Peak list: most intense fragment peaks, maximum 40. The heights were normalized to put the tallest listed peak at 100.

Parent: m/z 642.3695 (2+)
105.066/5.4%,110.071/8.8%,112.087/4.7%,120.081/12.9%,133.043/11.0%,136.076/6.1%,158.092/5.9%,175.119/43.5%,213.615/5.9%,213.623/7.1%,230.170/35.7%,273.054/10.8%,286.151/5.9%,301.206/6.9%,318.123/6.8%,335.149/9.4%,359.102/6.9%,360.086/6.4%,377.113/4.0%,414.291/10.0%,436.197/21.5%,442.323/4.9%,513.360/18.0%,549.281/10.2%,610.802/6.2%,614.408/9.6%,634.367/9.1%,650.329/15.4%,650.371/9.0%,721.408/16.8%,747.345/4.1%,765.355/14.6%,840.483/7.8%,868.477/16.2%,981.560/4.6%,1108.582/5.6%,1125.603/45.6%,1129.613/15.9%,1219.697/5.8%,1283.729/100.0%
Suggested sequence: [TMT6plex]-KYEAFLQR
Confidence in the match: 40%
Other possibilities: K[TMT6plex]YEAFLQR (40%); something else (20%)
Positional isomers that this scan does not fully resolve.
Observed mass: 1282.724 Da
Fragment ions for the first candidate:
y1 +R: 175.119
y5: 634.367
b3 +[TMT6plex]-KYE: 650.371
b4 +A: 721.408
b5 +F: 868.477
b6 +L: 981.560
y1-NH3: 158.092
y2-NH3: 286.151
a5: 840.483
parent: 1283.729
imm(R-NH3): 112.087
imm(F): 120.081
imm(Y): 136.076
cleaved tag: 230.170

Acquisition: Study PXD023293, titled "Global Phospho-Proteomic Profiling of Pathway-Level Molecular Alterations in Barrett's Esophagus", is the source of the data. Sample from Homo sapiens. Sample details: material: esophageal biopsy; multiplexed: Barrett's esophagus, paired adjacent normal and non-Barrett's control biopsies. Proteins were digested with trypsin. Spectrometer: Q Exactive HF-X. Peaks come from MaxQuant's processed lists, in which most multiply charged fragments are given as 1+.